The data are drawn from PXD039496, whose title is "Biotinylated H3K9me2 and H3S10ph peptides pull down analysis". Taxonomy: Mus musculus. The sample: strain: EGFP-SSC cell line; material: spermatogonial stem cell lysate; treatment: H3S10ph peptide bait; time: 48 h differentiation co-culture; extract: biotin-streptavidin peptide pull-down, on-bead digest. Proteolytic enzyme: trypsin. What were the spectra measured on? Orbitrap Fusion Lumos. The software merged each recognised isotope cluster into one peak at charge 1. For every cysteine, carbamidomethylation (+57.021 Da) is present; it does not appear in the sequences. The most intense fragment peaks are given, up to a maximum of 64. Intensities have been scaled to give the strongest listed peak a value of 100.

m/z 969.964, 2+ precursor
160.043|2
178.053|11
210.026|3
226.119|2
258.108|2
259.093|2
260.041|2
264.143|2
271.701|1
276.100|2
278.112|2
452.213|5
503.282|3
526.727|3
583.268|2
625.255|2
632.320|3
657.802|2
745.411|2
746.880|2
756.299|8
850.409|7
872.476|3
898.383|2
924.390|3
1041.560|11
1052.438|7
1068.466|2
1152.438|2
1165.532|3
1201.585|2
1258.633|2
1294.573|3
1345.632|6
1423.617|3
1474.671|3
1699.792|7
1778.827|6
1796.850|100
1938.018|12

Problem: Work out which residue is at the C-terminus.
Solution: It is lysine (K).

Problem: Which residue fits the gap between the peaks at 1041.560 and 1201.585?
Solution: The residue matching the gap of 160.025 is cysteine (C) with carbamidomethylation, residue mass 160.031.

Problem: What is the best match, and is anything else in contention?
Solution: AAPPQESGCPAQLEEQVK (prob. 99%)

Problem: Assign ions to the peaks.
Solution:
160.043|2 none
178.053|11 none
210.026|3 none
226.119|2 internal-PQ
258.108|2 internal-QE
259.093|2 internal-EE
260.041|2 none
264.143|2 none
271.701|1 none
276.100|2 none
278.112|2 none
452.213|5 internal-PPQE
503.282|3 y(4)
526.727|3 none
583.268|2 none
625.255|2 none
632.320|3 y(5)
657.802|2 none
745.411|2 y(6)
746.880|2 none
756.299|8 none
850.409|7 y(15)++
872.476|3 none
898.383|2 b(9)
924.390|3 none
1041.560|11 y(9)
1052.438|7 none
1068.466|2 none
1152.438|2 none
1165.532|3 none
1201.585|2 y(10)
1258.633|2 y(11)
1294.573|3 none
1345.632|6 y(12)
1423.617|3 none
1474.671|3 y(13)
1699.792|7 y(15)
1778.827|6 y(16)-H2O
1796.850|100 y(16)
1938.018|12 none